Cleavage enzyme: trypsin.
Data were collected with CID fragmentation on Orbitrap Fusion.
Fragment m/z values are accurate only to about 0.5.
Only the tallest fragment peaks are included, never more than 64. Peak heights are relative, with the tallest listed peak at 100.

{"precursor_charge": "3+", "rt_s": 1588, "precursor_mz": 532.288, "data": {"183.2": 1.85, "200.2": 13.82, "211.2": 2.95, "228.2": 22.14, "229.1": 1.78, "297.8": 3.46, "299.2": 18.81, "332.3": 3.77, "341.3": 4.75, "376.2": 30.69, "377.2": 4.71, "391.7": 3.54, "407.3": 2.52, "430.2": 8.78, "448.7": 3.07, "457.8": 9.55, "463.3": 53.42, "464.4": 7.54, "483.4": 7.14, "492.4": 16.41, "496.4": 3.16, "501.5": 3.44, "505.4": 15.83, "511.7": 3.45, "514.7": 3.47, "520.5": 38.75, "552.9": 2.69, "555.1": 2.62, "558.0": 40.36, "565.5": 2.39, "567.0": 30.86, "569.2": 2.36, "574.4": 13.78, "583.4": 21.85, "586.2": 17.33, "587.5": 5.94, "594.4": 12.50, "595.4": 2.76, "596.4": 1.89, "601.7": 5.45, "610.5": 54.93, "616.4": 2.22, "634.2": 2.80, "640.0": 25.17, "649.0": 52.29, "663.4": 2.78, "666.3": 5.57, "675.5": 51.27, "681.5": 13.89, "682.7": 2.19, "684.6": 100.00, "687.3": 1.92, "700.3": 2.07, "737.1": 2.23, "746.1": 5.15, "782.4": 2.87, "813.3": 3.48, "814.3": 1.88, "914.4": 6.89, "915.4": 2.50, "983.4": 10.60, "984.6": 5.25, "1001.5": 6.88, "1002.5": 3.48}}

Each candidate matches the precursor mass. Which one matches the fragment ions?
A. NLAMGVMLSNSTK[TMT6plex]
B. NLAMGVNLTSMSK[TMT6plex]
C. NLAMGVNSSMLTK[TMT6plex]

B - NLAMGVNLTSMSK[TMT6plex].

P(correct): 99%
Annotation:
376.2	y1 +K[TMT6plex]
463.3	y2 +S
594.4	y3 +M
297.8	y3^2
681.5	y4 +S
782.4	y5 +T
391.7	y5^2
505.4	y7^2 +NL
555.1	y8^2 +V
583.4	y9^2 +G
649.0	y10^2 +M
684.6	y11^2 +A
228.2	b2 +NL
299.2	b3 +A
430.2	b4 +M
586.2	b6 +GV
700.3	b7 +N
407.3	b8^2 +L
914.4	b9 +T
457.8	b9^2
1001.5	b10 +S
567.0	b11^2 +M
610.5	b12^2 +S
663.4	y4-18
574.4	y9-18^2
640.0	y10-18^2
675.5	y11-18^2
211.2	b2-17
983.4	b10-18
492.4	b10-18^2
558.0	b11-18^2
200.2	a2
377.2	y1+i
464.4	y2+i
595.4	y3+i
682.7	y4+i
915.4	b9+i
1002.5	b10+i